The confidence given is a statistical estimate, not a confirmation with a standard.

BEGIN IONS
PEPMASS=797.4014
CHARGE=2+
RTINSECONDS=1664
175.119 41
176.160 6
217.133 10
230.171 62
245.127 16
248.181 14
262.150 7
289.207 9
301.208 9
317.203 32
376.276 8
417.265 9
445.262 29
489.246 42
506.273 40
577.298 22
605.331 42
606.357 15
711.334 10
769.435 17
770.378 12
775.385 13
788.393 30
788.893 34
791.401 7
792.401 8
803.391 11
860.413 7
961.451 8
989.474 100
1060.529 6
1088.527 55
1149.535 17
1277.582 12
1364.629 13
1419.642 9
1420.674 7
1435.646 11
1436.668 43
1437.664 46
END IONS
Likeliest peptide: [TMT6plex]-SQC[Carbamidomethyl]PTGEVPFSR
Reliability: confident, 99%
PTMs: a TMT 6/10/11-plex tag on the N-terminus and carbamidomethylation on C3; Chemical formula: C65[13C]4H109N18[15N]O22S; Theoretical neutral mass: 1592.7820 Da; Matched intensity: 59%; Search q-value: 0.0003
Peak annotations: intact tag 230.171, b(8) 1088.527, y(4)-NH3 489.246, y(5) 605.331, y(1) 175.119, y(4) 506.273, parent-NH3^2 788.893, b(1) 317.203, parent-H2O^2 788.393, b(2) 445.262, a(3) 577.298, y(10) 1149.535, y(2)-NH3 245.127, y(11) 1277.582, b(5) 803.391, a(1) 289.207, a(2) 417.265, y(2) 262.150, y(7) 791.401, b(6) 860.413, a(8) 1060.529

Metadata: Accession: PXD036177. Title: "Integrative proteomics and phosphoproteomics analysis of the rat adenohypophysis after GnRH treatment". Biological source: Rattus norvegicus. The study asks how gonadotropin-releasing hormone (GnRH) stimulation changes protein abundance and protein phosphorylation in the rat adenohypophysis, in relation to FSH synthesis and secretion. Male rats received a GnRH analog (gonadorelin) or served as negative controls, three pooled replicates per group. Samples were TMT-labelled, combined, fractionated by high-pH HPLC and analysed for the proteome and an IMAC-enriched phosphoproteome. Sample details: material: adenohypophysis; multiplexed conditions: negative control and GnRH (gonadorelin) treated. Protease: trypsin. The instrument in this experiment was Q Exactive HF; ions were fragmented by HCD.